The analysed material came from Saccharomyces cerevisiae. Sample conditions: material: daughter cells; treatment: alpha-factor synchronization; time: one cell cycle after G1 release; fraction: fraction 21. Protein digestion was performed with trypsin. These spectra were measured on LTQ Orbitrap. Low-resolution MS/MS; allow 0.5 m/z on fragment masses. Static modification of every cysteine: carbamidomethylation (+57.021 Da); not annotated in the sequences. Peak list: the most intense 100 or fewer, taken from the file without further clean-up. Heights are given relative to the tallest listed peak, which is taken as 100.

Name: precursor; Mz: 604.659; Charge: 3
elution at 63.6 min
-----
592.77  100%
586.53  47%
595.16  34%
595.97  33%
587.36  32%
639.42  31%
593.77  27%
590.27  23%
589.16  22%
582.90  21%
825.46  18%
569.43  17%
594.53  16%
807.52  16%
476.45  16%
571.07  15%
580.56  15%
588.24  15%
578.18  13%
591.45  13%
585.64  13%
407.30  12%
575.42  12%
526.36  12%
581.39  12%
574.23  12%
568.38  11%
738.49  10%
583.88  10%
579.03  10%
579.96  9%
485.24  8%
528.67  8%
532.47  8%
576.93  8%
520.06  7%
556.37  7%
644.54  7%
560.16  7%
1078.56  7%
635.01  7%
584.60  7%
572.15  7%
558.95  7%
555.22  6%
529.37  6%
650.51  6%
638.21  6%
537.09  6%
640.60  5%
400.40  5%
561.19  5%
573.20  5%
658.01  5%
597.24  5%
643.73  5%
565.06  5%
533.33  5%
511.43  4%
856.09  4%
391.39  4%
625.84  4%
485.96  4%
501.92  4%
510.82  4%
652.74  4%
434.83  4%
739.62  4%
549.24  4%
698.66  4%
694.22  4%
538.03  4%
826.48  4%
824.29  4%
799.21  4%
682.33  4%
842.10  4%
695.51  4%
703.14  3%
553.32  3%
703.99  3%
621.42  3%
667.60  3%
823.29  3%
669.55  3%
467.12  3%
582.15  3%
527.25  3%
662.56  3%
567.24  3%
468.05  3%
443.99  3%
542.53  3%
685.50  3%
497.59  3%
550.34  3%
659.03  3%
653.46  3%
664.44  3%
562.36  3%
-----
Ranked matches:
- TPYVHSNSTSVILPYK[Label:13C(6)]	98%
PTMs: a heavy SILAC label on K16
Molecular formula: C77[13C]6H128N20O25
Theoretical neutral mass: 1810.9561 Da
Intensity explained: 13%
Backbone bonds with an ion: 5 of 15
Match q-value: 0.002
Protein: Protein SBE2 (SBE2, P42223)
Residues: 274-289
Precursor neutral mass: 1810.955 Da
Order not fixed by the main ion series: P2-T9, L13-K16
Ions assigned: 526.36: y(4); 639.42: y(5); 738.49: y(6); 825.46: y(7); 571.07: y(15)^3+; 485.24: b(9)-18^2+; 807.52: y(14)^2+ or y(7)-18; 527.25: y(4) M+1; 640.60: y(5) M+1; 739.62: y(6) M+1; 826.48: y(7) M+1